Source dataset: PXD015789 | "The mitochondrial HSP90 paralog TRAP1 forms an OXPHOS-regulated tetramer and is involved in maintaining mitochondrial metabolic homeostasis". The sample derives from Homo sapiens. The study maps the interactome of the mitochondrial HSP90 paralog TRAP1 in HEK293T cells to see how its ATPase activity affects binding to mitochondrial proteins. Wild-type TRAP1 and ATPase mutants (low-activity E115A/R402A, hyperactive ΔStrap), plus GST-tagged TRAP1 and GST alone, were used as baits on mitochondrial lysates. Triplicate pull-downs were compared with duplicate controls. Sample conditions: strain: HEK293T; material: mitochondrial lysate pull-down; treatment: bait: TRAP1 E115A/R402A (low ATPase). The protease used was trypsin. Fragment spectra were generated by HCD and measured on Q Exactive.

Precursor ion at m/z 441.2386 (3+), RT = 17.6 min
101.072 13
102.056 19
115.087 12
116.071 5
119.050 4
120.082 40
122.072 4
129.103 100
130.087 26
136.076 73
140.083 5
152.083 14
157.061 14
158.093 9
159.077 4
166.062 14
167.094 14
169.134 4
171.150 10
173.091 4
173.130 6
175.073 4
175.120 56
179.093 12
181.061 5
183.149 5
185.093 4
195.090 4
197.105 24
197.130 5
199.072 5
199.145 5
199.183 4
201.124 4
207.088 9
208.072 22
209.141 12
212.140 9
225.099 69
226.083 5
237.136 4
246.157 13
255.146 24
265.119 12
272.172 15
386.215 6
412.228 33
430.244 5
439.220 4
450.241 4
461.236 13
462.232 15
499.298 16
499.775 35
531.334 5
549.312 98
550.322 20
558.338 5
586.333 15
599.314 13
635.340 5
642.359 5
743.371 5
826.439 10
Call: SHVVREDLNPR
How sure: confident
Molecular formula: C55H92N20O18
Mass error: +3.1 ppm
Share of listed intensity explained: 41%
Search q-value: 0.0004
From protein: Extended synaptotagmin-1 (ESYT1, Q9BSJ8)
Location: 689-699
Stretches of unproven order: E6-D7
Peak annotations:
imm(E): 102.056
y_1-17: 158.093
y_1: 175.120
a_2: 197.105
b_2-18: 207.088
b_2: 225.099
y_2-17: 255.146
y_2: 272.172
y_3: 386.215
y_10(3+): 412.228
y_7(2+): 450.241
y_4: 499.298
y_8(2+): 499.775
y_9(2+): 549.312
y_6: 743.371